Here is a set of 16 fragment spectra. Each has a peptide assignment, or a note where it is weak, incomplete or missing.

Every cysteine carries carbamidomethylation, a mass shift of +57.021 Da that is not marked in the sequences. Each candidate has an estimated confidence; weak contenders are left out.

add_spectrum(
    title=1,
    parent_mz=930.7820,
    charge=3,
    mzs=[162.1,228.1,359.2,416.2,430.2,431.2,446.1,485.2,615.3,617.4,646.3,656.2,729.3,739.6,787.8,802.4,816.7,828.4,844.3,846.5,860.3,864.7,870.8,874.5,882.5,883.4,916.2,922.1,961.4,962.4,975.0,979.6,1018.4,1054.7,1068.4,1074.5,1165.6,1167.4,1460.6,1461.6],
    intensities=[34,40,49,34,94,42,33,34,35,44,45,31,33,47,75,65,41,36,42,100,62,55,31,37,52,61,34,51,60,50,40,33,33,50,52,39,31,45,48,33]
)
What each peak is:
359.2 y3
430.2 y4
961.4 y9
1074.5 y10
1460.6 y13
729.3 b7-H2O
646.3 y6 or b6
828.4 b8-H2O or y8-H2O
846.5 y8 or b8
1461.6 y13 iso1
Candidate: FGVENVTVIEGNAPECLDSLTDAPSR - 90%
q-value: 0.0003
Protein: tRNA (guanine(46)-N(7))-methyltransferase (Tery_1288, Q116F5)

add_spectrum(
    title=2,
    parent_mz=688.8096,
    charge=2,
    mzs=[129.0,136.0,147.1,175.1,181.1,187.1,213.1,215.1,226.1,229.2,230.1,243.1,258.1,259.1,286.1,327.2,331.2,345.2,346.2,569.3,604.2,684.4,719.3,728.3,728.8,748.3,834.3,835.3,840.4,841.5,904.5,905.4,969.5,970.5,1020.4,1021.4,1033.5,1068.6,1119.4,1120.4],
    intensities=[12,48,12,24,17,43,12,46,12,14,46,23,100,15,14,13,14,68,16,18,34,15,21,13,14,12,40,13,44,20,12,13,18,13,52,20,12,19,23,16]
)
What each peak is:
147.1 y1
345.2 y3
604.2 y6
719.3 y7
834.3 y8
1020.4 y9
1119.4 y10
258.1 b2
129.0 y1-H2O
327.2 y3-H2O
230.1 a2
835.3 y8 iso1
1021.4 y9 iso1
1120.4 y10 iso1
Candidate: AWVWDDSGDPTK - 99%
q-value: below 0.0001
Protein: Elongation factor G 2 (fusA2, Q10W80)

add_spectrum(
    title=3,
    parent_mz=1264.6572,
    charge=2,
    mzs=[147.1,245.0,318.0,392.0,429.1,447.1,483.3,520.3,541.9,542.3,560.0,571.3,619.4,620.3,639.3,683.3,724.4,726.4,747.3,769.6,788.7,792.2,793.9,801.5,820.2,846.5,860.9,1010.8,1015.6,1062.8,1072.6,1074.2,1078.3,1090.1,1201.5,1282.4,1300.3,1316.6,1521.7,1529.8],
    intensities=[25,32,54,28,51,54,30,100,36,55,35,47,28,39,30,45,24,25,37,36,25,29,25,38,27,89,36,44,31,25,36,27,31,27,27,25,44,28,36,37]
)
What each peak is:
147.1 y1
392.0 y4
520.3 y6
619.4 y7
747.3 y8
846.5 y9
1072.6 y11
1201.5 y12
1316.6 y13
801.5 b7
820.2 y16-H2O++
542.3 b5-NH3
Candidate: QLSDDEIAQVIDEIIVQVGASSAK - 90%
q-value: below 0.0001
Protein: GatB/Yqey (Tery_0596, Q118N4)

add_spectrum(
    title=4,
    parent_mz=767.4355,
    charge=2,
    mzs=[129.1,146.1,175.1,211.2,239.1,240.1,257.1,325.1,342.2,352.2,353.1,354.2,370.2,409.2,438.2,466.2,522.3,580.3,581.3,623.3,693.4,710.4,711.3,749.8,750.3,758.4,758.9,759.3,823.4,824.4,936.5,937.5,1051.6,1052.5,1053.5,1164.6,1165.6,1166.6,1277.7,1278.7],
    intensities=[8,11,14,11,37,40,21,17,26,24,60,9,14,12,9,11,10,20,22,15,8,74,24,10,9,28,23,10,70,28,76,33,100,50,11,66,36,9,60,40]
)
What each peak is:
175.1 y1
409.2 y3
522.3 y4
623.3 y5
710.4 y6
823.4 y7
936.5 y8
1051.6 y9
1164.6 y10
1277.7 y11
257.1 b2
370.2 b3
239.1 b2-H2O
240.1 b2-NH3
352.2 b3-H2O
353.1 b3-NH3
466.2 b4-NH3
580.3 b5-H2O
581.3 b5-NH3
342.2 a3
693.4 b6-H2O or y6-NH3
758.4 parent-H2O++
354.2 b3-NH3 iso1
937.5 y8 iso1
1052.5 y9 iso1
1165.6 y10 iso1
1278.7 y11 iso1
Candidate: QQLLDLLSTLAYR - 99%
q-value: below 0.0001
Protein: Orotate phosphoribosyltransferase (pyrE, Q112A1)

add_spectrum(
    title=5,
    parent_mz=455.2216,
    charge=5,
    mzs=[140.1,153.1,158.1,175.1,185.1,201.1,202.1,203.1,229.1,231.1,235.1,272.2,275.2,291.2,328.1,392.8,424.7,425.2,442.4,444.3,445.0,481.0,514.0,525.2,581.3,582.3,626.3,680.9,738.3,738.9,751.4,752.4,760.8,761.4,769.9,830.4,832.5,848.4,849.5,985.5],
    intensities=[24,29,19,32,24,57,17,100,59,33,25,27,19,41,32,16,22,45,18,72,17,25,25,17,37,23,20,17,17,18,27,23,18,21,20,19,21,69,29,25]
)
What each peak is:
175.1 y1
444.3 y4
581.3 y5
291.2 y5++
525.2 y9++
231.1 b2
328.1 b3
680.9 b12++
158.1 y1-NH3
203.1 a2
Candidate: TEPMVINM[Oxidation]GPHHPSM[Oxidation]HGVLR - 50%; alternatively TEPM[Oxidation]VINMGPHHPSM[Oxidation]HGVLR - 30%; alternatively TEPM[Oxidation]VINM[Oxidation]GPHHPSMHGVLR - 10%
Same sequence; the site is what is uncertain.
Protein: NAD(P)H-quinone oxidoreductase subunit H (ndhH, Q10VG2)

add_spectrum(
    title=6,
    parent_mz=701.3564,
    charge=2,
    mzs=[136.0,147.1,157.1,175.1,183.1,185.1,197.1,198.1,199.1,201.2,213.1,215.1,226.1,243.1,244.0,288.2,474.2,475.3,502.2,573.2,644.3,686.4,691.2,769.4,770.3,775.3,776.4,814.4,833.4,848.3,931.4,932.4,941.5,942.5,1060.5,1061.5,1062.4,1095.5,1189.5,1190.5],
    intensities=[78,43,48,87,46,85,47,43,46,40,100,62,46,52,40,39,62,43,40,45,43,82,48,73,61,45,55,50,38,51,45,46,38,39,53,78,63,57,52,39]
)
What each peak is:
175.1 y1
288.2 y2
474.2 y4
573.2 y5
686.4 y6
833.4 y7
1061.5 y9
157.1 y1-H2O
226.1 b2-H2O
1062.4 y9 iso1
Candidate: QDPDLM[Oxidation]LVGEIR - 99%
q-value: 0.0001
Protein: Twitching motility protein (Tery_4672, Q10VT4)

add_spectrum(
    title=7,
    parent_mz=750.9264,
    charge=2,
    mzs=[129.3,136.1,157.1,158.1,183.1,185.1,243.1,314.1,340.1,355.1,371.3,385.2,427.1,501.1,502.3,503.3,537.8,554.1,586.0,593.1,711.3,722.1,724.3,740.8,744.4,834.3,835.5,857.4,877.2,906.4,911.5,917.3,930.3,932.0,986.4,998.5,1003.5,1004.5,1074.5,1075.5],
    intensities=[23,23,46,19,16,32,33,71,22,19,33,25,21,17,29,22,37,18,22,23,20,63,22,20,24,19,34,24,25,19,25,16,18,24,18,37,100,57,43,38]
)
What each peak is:
835.5 y7
906.4 y8
1003.5 y9
502.3 y9++
1074.5 y10
537.8 y10++
185.1 b2
314.1 b3
427.1 b4
998.5 b10
243.1 y2-NH3
157.1 a2
1004.5 y9 iso1
Candidate: AIEIAPAGFKDQIK - 99%
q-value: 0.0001
Protein: Tetratricopeptide TPR_2 (Tery_2395, Q112G1)

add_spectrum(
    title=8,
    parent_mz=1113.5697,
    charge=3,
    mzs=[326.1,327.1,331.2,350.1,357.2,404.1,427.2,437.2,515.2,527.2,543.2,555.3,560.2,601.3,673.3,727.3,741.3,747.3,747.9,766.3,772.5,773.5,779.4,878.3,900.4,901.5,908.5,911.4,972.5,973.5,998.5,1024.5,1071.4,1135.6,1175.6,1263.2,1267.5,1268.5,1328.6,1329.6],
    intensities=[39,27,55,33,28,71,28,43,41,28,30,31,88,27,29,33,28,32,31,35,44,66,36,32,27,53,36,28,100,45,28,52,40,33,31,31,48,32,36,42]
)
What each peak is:
404.1 y3
560.2 y5
673.3 y6
772.5 y7
901.5 y8
972.5 y9
1328.6 y12
1024.5 b10
1267.5 b13
747.3 b15++
543.2 y5-NH3
878.3 b9-H2O
973.5 y9 iso1
1268.5 b13 iso1
Candidate: IAIADGHFAQGGEPEVFTAVEQVAEVLGVTQR - 90%
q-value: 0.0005
Protein: Amidase (Tery_4203, Q10X19)

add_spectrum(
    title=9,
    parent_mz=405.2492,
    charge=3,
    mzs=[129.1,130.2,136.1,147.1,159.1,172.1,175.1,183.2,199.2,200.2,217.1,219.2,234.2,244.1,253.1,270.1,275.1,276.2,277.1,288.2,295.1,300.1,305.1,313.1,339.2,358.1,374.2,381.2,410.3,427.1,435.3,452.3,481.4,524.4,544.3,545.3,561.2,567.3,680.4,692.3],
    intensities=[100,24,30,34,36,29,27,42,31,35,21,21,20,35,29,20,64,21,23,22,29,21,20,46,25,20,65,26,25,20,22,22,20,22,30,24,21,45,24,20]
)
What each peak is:
147.1 y1
275.1 y3
374.2 y4
544.3 y6
200.2 b2
313.1 b3
410.3 b4
129.1 y1-H2O
295.1 b3-H2O
172.1 a2
Candidate: AKIPIM[Oxidation]AVVGAK - 99%
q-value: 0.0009
Protein: Threonine--tRNA ligase (thrS, Q115S7)

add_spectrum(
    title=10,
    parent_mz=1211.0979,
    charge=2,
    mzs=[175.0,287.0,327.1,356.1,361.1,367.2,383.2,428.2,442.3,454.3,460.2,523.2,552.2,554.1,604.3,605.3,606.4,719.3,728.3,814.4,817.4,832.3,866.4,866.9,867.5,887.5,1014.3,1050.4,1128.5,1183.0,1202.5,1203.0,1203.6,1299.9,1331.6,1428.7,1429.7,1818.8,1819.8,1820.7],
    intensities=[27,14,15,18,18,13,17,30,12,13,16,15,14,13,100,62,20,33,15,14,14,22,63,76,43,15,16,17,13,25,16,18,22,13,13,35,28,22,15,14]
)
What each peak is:
175.0 y1
361.1 y2
460.2 y3
604.3 y5
719.3 y6
832.3 y7
1331.6 y12
1428.7 y13
866.9 y15++
287.0 b2
442.3 y3-H2O
814.4 y7-H2O
356.1 b3-H2O
1203.0 parent-NH3++
1429.7 y13 iso1
Candidate: [Acetyl]-MISSNDFRPGVTIELDGSVWR - 99%
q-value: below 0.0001
Protein: Elongation factor P (efp, Q116D6)

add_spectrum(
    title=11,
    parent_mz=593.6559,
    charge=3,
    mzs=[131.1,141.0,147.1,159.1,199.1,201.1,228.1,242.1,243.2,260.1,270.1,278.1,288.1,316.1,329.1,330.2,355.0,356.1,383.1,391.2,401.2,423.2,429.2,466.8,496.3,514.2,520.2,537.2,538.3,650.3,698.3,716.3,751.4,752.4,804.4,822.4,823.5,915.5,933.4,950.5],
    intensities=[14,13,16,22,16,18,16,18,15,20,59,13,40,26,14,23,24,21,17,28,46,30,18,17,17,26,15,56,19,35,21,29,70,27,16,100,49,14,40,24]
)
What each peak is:
147.1 y1
260.1 y2
423.2 y3
537.2 y4
650.3 y5
751.4 y6
822.4 y7
950.5 y8
159.1 b2
288.1 b3
401.2 b4
514.2 b5
716.3 b7
242.1 y2-H2O
520.2 y4-NH3
804.4 y7-H2O
933.4 y8-NH3
466.8 y8-H2O++
141.0 b2-H2O
270.1 b3-H2O
383.1 b4-H2O
496.3 b5-H2O
698.3 b7-H2O
538.3 y4 iso1
752.4 y6 iso1
823.5 y7 iso1
Candidate: ASELLSDIQATINYLK - 99%
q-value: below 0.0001
Protein: Carboxymethylenebutenolidase (Tery_2503, Q111W4)

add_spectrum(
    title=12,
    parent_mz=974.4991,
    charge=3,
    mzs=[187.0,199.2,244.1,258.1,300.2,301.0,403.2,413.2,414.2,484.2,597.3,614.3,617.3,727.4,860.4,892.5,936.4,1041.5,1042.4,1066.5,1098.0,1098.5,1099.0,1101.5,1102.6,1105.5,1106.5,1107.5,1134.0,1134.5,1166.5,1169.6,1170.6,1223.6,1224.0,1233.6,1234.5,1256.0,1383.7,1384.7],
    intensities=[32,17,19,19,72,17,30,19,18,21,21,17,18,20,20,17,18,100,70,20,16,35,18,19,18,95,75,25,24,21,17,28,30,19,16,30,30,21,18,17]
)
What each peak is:
403.2 y3
1105.5 y9
1233.6 y10
617.3 y10++
1098.5 y19++
1134.0 y20++
187.0 b2
300.2 b3
413.2 b4
727.4 b7
614.3 y5-NH3
1106.5 y9 iso1
Candidate: GEIINEAGEIISTFTLKPETM[Oxidation]LDEVR - 90%
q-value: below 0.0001
Protein: Aconitate hydratase B (Tery_0664, Q118H1)

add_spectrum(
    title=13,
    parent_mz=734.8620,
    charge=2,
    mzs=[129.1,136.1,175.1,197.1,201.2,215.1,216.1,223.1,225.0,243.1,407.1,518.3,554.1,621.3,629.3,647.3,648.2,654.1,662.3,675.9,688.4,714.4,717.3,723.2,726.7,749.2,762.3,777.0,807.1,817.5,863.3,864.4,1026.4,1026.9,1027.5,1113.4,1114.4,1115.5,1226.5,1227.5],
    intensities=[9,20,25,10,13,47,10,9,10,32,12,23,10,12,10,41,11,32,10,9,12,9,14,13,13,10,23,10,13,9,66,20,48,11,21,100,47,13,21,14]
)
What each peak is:
175.1 y1
518.3 y4
647.3 y5
762.3 y6
863.3 y7
1026.4 y8
1113.4 y9
1226.5 y10
243.1 b2
629.3 y5-H2O
225.0 b2-H2O
215.1 a2
136.1 Imm-Y
648.2 y5 iso1
864.4 y7 iso1
1114.4 y9 iso1
1227.5 y10 iso1
Candidate: ELLSYTDETIER - 99%
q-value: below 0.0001
Protein: Nuclease SbcCD subunit C (Tery_1931, Q113Y8)

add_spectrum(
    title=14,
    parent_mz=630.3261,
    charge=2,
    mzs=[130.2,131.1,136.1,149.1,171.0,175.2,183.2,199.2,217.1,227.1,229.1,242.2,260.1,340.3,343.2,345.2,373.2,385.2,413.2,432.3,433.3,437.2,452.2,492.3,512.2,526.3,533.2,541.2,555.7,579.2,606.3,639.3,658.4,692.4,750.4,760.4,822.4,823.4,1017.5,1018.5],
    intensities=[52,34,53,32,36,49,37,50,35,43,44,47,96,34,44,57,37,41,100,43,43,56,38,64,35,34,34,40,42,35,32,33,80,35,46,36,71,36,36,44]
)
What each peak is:
432.3 y3
658.4 y5
260.1 b2
373.2 b3
242.2 b2-H2O
345.2 a3
Candidate: MQIQTPEWVK - 90%
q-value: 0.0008
Protein: Alpha amylase, catalytic region (Tery_4392, Q10WJ4)

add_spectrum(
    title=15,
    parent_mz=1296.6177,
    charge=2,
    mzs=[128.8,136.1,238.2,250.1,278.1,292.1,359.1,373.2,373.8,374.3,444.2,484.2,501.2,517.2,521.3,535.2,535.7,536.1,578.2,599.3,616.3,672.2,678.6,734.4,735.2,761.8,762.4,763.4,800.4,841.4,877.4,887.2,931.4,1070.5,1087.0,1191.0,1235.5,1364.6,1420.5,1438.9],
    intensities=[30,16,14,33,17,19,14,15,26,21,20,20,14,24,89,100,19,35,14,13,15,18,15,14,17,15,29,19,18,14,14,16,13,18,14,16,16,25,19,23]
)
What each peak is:
374.3 y4
521.3 y5
762.4 y8
877.4 y9
278.1 b2
535.2 b4
517.2 b4-H2O
250.1 a2
136.1 Imm-Y
Candidate: NYKEPFQAVSSSM[Oxidation]TEDAAVFGGLK - 90%
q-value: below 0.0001
Protein: Nitrogenase molybdenum-iron protein beta chain (nifK, O84930)

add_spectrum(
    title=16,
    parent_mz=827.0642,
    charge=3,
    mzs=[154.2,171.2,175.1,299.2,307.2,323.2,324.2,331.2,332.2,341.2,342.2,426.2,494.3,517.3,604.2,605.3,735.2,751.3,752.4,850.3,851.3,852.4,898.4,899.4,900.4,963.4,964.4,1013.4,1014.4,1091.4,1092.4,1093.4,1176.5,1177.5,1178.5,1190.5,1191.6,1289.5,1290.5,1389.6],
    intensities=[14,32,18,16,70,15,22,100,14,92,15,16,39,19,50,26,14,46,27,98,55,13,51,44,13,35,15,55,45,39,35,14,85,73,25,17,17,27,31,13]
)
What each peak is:
175.1 y1
331.2 y3
517.3 y5
604.2 y6
751.3 y7
898.4 y8
1013.4 y9
1176.5 y10
1289.5 y11
735.2 b7
850.3 b8
426.2 b8++
963.4 b9
1091.4 b10
1190.5 b11
605.3 y6 iso1
752.4 y7 iso1
851.3 b8 iso1
964.4 b9 iso1
1177.5 y10 iso1
Candidate: SADKFDADIQVIYDFFSADGVR - 99%
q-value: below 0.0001
Protein: C-methyltransferase (Tery_2265, Q112T1)

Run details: This one is from Trichodesmium erythraeum IMS101. The sample: strain: IMS101. The digestion used trypsin. MS used: Orbitrap Fusion. Fragments were measured at unit resolution, so match them within 0.5 m/z.